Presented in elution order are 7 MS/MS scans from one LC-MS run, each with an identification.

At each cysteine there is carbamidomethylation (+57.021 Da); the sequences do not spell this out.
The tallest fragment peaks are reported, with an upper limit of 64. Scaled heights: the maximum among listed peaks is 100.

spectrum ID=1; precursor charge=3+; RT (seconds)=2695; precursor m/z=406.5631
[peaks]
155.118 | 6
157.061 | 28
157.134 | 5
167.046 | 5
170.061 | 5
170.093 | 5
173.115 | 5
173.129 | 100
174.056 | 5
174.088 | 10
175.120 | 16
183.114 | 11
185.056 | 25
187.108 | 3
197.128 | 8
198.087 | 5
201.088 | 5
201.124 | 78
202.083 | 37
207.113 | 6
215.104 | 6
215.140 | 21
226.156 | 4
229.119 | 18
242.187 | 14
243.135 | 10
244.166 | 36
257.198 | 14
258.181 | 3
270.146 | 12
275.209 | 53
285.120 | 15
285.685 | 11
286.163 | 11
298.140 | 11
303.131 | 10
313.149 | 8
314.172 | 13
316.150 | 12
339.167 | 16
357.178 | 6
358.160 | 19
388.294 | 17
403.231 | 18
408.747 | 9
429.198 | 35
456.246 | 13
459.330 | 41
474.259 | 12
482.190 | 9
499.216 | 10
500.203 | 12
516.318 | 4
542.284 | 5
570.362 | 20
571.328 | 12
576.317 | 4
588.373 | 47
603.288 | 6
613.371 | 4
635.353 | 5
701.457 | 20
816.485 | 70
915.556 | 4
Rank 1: SNTVDIEAIKK
Match probability: 0.99
Alternative assignments: none
Backbone bonds with an ion: 8 of 10
Identified fragments: 275.209 = y2; 388.294 = y3; 459.330 = y4; 588.373 = y5; 701.457 = y6; 816.485 = y7; 408.747 = y7^2; 915.556 = y8; 202.083 = b2; 303.131 = b3; 257.198 = y2-H2O; 258.181 = y2-NH3; 570.362 = y5-H2O; 285.685 = y5-H2O^2; 185.056 = b2-NH3; 285.120 = b3-H2O; 499.216 = b5-H2O; 500.203 = b5-NH3; 174.088 = a2; 298.140 = internal-TVD-H2O; 314.172 = internal-IEA; 316.150 = internal-TVD; 358.160 = internal-DIE; 429.198 = internal-DIEA

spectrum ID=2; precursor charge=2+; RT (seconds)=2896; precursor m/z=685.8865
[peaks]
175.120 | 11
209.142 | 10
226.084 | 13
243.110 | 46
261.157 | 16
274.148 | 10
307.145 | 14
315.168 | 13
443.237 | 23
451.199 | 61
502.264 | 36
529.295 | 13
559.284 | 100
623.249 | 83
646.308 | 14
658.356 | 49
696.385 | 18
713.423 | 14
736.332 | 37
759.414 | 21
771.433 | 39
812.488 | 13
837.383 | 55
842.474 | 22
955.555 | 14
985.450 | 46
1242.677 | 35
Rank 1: KGETLALVGPSGGGK
Match probability: 0.99
Alternative assignments: none
Backbone bonds with an ion: 9 of 14
Identified fragments: 261.157 = y3; 502.264 = y6; 559.284 = y7; 658.356 = y8; 771.433 = y9; 842.474 = y10; 955.555 = y11; 1242.677 = y14; 315.168 = b3; 529.295 = b5; 713.423 = b7; 812.488 = b8; 696.385 = b7-NH3

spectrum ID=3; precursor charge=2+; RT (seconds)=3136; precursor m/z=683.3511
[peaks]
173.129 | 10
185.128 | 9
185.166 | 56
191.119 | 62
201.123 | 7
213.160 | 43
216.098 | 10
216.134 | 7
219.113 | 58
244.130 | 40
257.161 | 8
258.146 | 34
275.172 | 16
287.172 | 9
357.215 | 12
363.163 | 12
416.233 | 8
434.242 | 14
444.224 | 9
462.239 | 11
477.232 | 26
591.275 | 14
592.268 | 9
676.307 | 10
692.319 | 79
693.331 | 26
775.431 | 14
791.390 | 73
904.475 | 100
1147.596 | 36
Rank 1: FASGVLVTNSDQK
Match probability: 0.99
Alternative assignments: none
Backbone bonds with an ion: 8 of 12
Identified fragments: 275.172 = y2; 477.232 = y4; 591.275 = y5; 692.319 = y6; 791.390 = y7; 904.475 = y8; 1147.596 = y11; 219.113 = b2; 363.163 = b4; 462.239 = b5; 775.431 = b8; 257.161 = y2-H2O; 258.146 = y2-NH3; 444.224 = b5-H2O; 191.119 = a2; 434.242 = a5; 173.129 = internal-VT-CO; 185.166 = internal-VL-CO; 201.123 = internal-VT; 213.160 = internal-VL; 216.098 = internal-TN; 244.130 = internal-SGV; 357.215 = internal-SGVL

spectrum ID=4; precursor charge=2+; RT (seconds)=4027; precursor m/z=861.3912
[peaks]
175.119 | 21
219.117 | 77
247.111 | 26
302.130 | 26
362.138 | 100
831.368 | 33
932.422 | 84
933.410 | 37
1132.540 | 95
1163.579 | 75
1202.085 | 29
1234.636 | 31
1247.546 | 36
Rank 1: M[+15.9949]VDLDSLTGDNANGGAR
Match probability: 0.90
Alternative assignments: none
Backbone bonds with an ion: 7 of 16
Identified fragments: 175.119 = y1; 831.368 = y9; 932.422 = y10; 1132.540 = y12; 1247.546 = y13; 247.111 = b2; 362.138 = b3; 219.117 = a2

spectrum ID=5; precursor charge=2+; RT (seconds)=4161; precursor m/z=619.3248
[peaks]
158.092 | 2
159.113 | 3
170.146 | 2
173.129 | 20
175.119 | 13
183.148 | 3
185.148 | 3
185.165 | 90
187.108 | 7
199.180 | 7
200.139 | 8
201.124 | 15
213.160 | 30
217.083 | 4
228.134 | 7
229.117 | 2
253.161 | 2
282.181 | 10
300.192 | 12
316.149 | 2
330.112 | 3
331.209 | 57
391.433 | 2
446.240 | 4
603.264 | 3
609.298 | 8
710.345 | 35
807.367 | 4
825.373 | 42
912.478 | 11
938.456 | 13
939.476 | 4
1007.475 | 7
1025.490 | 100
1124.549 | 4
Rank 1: LVSLDTYDGVR
Match probability: 0.99
Alternative assignments: none
Backbone bonds with an ion: 9 of 10
Identified fragments: 175.119 = y1; 331.209 = y3; 446.240 = y4; 609.298 = y5; 710.345 = y6; 825.373 = y7; 938.456 = y8; 1025.490 = y9; 1124.549 = y10; 213.160 = b2; 300.192 = b3; 158.092 = y1-NH3; 807.367 = y7-H2O; 1007.475 = y9-H2O; 282.181 = b3-H2O; 185.165 = a2; 159.113 = internal-VS-CO; 173.129 = internal-SL-CO; 187.108 = internal-VS; 201.124 = internal-SL; 217.083 = internal-DT; 229.117 = internal-LD; 316.149 = internal-SLD

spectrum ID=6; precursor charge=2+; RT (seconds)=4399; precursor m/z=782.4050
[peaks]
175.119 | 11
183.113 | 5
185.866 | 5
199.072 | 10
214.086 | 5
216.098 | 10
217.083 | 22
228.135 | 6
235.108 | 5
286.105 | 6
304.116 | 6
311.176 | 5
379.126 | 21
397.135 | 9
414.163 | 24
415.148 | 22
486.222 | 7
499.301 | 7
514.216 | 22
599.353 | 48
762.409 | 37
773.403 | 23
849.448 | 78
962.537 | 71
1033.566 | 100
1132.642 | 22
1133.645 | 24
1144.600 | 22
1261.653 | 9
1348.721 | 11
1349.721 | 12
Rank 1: QSSEVALSYPEVVR
Match probability: 0.99
Alternative assignments: none
Backbone bonds with an ion: 8 of 13
Identified fragments: 175.119 = y1; 599.353 = y5; 762.409 = y6; 849.448 = y7; 962.537 = y8; 1033.566 = y9; 1132.642 = y10; 1348.721 = y12; 216.098 = b2; 199.072 = b2-NH3; 286.105 = b3-NH3; 414.163 = b4-H2O; 415.148 = b4-NH3; 514.216 = b5-NH3; 773.403 = prec-H2O^2; 217.083 = internal-SE; 304.116 = internal-SSE; 1133.645 = y10 iso1; 1349.721 = y12 iso1

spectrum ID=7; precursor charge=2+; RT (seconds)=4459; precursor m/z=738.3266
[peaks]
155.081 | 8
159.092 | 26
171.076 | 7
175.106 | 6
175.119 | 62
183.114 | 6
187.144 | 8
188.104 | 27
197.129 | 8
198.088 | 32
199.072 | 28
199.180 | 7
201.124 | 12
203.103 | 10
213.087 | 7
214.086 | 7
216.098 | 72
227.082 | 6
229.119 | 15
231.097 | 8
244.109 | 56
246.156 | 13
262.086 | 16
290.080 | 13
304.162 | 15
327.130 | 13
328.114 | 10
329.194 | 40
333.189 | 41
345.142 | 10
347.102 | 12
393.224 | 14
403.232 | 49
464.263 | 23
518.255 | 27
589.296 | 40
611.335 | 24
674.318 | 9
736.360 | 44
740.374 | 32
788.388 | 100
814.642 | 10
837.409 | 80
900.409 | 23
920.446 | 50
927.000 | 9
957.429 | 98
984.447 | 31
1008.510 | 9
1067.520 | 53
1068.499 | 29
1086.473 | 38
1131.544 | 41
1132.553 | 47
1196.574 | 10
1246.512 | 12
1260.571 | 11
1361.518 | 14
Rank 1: NTEFM[+15.9949]TFADVER
Match probability: 0.99
Alternative assignments: none
Backbone bonds with an ion: 10 of 11
Identified fragments: 175.119 = y1; 304.162 = y2; 403.232 = y3; 518.255 = y4; 589.296 = y5; 736.360 = y6; 837.409 = y7; 984.447 = y8; 1260.571 = y10; 216.098 = b2; 345.142 = b3; 920.446 = y8-CH4SO; 1067.520 = y9-CH4SO; 198.088 = b2-H2O; 199.072 = b2-NH3; 327.130 = b3-H2O; 328.114 = b3-NH3; 188.104 = a2

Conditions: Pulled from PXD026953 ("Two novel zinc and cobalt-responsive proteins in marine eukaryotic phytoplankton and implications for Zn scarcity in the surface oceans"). The study asks how marine diatoms respond at the proteome level to scarce zinc and cobalt, and identifies two Zn/Co responsive proteins (ZCRP-A and ZCRP-B). In this dataset, Thalassiosira pseudonana cultures grown with added zinc (no cobalt) or with a range of added cobalt (no zinc) were analysed by label-free global proteomics. Digestion protease: trypsin. For these measurements the instrument was Q Exactive.